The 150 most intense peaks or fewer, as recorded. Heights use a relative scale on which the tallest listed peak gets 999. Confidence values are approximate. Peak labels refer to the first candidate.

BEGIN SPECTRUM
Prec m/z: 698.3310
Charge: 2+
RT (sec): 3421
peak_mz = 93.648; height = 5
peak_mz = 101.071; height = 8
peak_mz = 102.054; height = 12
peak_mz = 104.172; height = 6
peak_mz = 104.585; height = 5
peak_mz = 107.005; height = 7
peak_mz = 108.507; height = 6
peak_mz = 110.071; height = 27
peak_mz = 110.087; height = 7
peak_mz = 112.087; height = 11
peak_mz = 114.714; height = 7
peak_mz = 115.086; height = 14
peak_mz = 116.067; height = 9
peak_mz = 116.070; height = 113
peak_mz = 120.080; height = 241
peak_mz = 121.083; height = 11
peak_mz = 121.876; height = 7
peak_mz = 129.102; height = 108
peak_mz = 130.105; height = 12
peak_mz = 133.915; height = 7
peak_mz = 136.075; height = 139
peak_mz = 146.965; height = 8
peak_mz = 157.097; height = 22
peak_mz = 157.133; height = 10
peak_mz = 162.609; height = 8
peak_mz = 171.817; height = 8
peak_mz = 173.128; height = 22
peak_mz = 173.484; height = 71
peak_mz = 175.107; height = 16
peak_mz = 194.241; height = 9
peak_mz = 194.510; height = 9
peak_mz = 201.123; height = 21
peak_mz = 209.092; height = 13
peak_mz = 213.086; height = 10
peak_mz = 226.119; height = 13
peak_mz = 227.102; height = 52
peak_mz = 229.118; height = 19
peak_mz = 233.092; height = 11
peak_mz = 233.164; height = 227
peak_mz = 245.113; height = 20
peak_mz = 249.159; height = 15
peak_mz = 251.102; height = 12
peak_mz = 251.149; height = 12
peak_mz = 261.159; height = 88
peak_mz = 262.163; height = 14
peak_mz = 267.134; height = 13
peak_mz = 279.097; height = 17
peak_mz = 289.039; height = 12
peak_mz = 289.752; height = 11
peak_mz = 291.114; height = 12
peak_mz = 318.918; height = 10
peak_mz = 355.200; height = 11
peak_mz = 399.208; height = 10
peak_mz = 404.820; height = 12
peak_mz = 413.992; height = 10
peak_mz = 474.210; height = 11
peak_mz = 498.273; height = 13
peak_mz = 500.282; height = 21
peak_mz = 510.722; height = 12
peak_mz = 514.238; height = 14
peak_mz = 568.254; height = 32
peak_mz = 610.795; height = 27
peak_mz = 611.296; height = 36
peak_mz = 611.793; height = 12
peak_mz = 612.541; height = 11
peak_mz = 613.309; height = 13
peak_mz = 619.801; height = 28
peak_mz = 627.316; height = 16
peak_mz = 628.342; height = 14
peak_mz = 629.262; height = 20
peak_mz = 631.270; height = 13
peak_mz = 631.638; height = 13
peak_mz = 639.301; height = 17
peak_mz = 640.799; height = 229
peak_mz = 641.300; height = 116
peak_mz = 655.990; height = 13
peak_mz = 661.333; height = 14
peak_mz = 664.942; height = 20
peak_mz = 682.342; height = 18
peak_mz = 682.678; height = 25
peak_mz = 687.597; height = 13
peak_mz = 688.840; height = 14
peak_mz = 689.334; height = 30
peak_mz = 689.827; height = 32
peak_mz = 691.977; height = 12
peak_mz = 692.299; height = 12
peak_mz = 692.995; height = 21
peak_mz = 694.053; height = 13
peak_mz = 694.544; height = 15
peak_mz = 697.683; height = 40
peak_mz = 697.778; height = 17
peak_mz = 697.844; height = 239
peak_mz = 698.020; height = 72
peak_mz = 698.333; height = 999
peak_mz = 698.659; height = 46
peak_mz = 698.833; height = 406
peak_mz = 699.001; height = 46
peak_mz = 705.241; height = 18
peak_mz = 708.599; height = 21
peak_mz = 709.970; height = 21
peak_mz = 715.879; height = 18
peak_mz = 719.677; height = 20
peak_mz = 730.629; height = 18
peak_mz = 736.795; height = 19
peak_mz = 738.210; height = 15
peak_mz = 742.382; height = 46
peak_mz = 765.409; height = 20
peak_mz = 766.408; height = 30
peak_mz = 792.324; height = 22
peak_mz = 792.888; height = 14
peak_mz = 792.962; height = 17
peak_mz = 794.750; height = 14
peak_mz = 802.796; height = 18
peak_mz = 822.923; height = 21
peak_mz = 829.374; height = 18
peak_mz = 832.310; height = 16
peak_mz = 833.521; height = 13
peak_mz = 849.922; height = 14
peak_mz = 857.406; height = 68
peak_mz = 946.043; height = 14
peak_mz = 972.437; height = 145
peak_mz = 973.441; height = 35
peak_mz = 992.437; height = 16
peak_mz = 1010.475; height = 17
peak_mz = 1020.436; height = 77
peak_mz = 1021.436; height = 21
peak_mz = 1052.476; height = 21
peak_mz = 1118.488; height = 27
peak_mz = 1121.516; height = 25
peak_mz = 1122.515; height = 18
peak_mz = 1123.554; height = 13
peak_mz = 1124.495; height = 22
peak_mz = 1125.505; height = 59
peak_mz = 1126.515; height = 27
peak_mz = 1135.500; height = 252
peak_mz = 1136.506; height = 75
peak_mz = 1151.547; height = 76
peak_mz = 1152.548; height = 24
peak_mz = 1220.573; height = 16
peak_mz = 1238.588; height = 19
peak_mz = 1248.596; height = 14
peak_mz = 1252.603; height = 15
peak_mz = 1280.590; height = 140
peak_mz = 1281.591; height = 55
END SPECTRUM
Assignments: imm. Q (101.07), imm. E (102.05), imm. R-17 (112.09), y1 (116.07), imm. F (120.08), imm. F+i (121.08), imm. Y (136.08), int(VE-28) (201.12), y2-18 (227.10), int(VE) (229.12), a2 (233.16), y2 (245.11), int(YD-28) (251.10), b2 (261.16), b2+i (262.16), int(YD) (279.10), int(NQR) (399.21), y4 (500.28), int(DNQR) (514.24), y9(2+) (568.25), y5 (628.34), b10(2+) (640.80), b10(2+)+i (641.30), precursor(2+) (698.33), precursor(2+)+i (698.83), y6 (742.38), y7 (857.41), y8 (972.44), y8+i (973.44), b8 (1052.48), a9 (1123.55), y9 (1135.50), y9+i (1136.51), b9 (1151.55), b9+i (1152.55), b10 (1280.59), b10+i (1281.59)
Leading candidate: FLYDDNQRVEP [0.99]
Cleavages seen: 9 of 10
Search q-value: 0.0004
Neutral mass: 1394.647 Da

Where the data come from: Sample organism: Homo sapiens. Sample conditions: run type: fraction series; strain: SK-N-MC expressing HLA-A*02:01; material: cells; health: Ewing sarcoma; treatment: interferon gamma; dose: 100 IU/mL; time: 24 h; extract: HLA class I peptides (bb7.2 immunoprecipitation); fraction: 7. No protease step here; the peptides were measured undigested. Fragmentation by HCD; spectra measured on Orbitrap Fusion.